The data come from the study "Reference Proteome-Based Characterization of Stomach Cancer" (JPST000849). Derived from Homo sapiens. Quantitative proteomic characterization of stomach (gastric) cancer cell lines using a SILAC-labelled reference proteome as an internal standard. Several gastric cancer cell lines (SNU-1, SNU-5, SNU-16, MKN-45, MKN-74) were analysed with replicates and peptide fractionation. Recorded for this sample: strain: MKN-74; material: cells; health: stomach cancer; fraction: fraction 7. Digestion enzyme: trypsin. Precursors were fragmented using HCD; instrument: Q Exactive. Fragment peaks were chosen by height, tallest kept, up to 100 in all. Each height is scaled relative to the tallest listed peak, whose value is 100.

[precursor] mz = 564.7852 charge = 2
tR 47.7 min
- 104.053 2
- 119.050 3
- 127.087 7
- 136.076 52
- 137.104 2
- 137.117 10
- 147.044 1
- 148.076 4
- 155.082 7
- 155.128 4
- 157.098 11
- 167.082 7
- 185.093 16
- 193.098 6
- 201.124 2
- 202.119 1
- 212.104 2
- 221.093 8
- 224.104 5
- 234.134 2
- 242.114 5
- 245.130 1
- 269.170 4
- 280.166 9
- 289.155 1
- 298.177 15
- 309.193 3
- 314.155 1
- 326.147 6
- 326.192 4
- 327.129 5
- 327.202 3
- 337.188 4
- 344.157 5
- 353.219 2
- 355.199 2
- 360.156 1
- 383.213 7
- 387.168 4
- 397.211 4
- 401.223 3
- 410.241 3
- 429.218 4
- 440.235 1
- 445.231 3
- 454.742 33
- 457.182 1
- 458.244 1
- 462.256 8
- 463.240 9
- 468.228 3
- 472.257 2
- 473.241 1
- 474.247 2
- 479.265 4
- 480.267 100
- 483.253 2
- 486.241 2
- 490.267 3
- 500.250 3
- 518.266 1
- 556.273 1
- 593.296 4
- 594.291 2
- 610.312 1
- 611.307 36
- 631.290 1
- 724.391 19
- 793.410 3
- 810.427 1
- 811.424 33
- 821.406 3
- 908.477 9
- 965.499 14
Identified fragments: 155.128 (y(1) +K[Label:13C(6)15N(2)]) | 269.170 (y(2) +N) | 326.192 (y(3) +G) | 383.213 (y(4) +G) | 480.267 (y(5) +P) | 611.307 (y(6) +M) | 724.391 (y(7) +L) | 811.424 (y(8) +S) | 908.477 (y(9) +P) | 454.742 (y(9) 2+) | 965.499 (y(10) +G) | 483.253 (y(10) 2+) | 221.093 (b(2) +YG) | 518.266 (b(5) +PSL) | 137.117 (y(1)-H2O) | 463.240 (y(5)-NH3) | 793.410 (y(8)-H2O) | 397.211 (y(8)-H2O 2+) | 474.247 (y(10)-H2O 2+) | 387.168 (b(4)-H2O) | 500.250 (b(5)-H2O) | 631.290 (b(6)-H2O) | 193.098 (a(2)) | 490.267 (a(5)) | 556.273 (parent-NH3 2+) | 127.087 (internal GP-CO) | 155.082 (internal GP) | 157.098 (internal PS-CO) | 167.082 (internal PS-H2O) | 185.093 (internal PS) | 201.124 (internal SL) | 212.104 (internal PGG) | 224.104 (internal GPS-H2O) | 242.114 (internal GPS) | 245.130 (internal LM) | 280.166 (internal PSL-H2O) | 298.177 (internal PSL) | 326.147 (internal PGGN) | 355.199 (internal GPSL) | 429.218 (internal PSLM) | 104.053 (imm. M) | 136.076 (imm. Y)
Likeliest peptide: YGPSLMPGGNK[Label:13C(6)15N(2)]
Match probability: 0.99
Elemental formula: C43[13C]6H77N11[15N]2O15S
Theoretical neutral mass: 1127.5525 Da
Mass error: +3.0 ppm
Share of listed intensity explained: 85%
Backbone bonds with an ion: 10 of 10
Organism: Homo sapiens
Measured neutral mass: 1127.556 Da